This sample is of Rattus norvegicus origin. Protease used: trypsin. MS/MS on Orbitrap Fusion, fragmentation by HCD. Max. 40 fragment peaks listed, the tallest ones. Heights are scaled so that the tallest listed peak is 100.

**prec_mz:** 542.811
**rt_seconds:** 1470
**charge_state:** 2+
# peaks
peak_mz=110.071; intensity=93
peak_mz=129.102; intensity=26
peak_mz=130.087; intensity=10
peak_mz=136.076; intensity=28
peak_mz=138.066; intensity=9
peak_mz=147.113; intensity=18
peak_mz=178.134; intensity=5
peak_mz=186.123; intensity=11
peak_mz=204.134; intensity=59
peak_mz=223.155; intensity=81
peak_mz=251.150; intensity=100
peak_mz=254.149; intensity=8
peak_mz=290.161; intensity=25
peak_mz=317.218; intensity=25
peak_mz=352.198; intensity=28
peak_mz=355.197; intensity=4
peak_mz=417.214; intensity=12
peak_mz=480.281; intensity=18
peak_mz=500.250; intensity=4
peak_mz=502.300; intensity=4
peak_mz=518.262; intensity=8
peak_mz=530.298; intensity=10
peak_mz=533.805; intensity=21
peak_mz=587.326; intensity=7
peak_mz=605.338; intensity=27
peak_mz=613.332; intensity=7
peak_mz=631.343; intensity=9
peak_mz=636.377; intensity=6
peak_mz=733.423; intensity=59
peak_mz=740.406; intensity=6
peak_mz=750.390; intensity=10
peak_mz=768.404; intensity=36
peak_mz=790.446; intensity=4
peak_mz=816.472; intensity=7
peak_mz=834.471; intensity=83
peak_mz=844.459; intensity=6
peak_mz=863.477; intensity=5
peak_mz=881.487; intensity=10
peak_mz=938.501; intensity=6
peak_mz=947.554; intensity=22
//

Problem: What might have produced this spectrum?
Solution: HLTPGVYIGK
Match confidence: secure, 99%

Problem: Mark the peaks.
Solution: {"y1": 147.113, "y2": 204.134, "y3": 317.218, "y4": 480.281, "y6": 636.377, "y7": 733.423, "y8": 834.471, "y9": 947.554, "b2": 251.150, "b3": 352.198, "b6": 605.338, "b7": 768.404, "b8": 881.487, "b9": 938.501, "y1-H2O": 129.102, "y1-NH3": 130.087, "y2-H2O": 186.123, "b6-H2O": 587.326, "b7-H2O": 750.390, "b8-H2O": 863.477, "a2": 223.155, "a7": 740.406, "precursor-H2O++": 533.805, "internal-PGV": 254.149, "internal-TPGV": 355.197, "internal-PGVY": 417.214, "internal-PGVYI": 530.298, "immonium H": 110.071, "immonium Y": 136.076}

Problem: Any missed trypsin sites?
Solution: No missed sites.

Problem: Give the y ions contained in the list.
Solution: y1, y2, y3, y4, y6, y7, y8 and y9.

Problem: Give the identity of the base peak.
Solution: Peak m/z 251.150 -> b2: the first 2 residues (HL), charge 1+.

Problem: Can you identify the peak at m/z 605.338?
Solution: m/z 605.338 is b6: the first 6 residues (HLTPGV), charge 1+.